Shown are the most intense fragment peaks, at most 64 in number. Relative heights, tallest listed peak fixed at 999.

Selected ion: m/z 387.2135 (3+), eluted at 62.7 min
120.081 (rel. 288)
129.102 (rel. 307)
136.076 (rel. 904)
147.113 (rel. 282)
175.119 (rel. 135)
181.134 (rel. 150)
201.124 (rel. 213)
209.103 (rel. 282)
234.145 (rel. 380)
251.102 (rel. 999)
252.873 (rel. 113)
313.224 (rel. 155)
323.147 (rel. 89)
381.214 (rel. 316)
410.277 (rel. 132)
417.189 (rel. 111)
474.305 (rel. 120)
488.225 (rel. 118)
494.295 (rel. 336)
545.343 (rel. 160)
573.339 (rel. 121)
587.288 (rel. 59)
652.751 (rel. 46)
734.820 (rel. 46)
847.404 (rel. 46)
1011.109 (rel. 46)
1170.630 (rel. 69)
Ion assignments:
* 417.189 = y3 +HNF
* 488.225 = y4 +A
* 587.288 = y5 +V
* 847.404 = y7 +PY
* 313.224 = b3 +KIA
* 410.277 = b4 +P
* 573.339 = b5 +Y
* 545.343 = a5
* 381.214 = precursor-H2O+++
* 323.147 = internal AHN
* 120.081 = immonium F
* 136.076 = immonium Y
Call: KIAPYVAHNF 0.99
Mods: none
Monoisotopic mass: 1158.6186 Da
Source protein: Pyruvate carboxylase, mitochondrial (PC, P11498)
Protein positions: 589-598
Termini: one end was not made by the enzyme
Stretches of unproven order: K1-A3, H8-F10

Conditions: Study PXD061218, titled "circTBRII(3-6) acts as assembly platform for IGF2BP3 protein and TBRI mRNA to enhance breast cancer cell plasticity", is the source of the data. This one is from Homo sapiens. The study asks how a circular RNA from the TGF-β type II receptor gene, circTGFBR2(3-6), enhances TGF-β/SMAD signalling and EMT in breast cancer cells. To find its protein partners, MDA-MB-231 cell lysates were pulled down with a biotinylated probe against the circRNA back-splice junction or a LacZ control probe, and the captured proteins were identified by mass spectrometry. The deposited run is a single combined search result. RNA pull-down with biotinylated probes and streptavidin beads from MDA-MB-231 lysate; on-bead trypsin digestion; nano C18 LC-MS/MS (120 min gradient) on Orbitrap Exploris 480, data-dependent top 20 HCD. Sample conditions: strain: MDA-MB-231; material: cell lysate; extract: RNA pull-down with biotinylated antisense probe, on-bead tryptic digest. The enzyme used for digestion was trypsin. MS/MS on Orbitrap Exploris 480, fragmentation by HCD.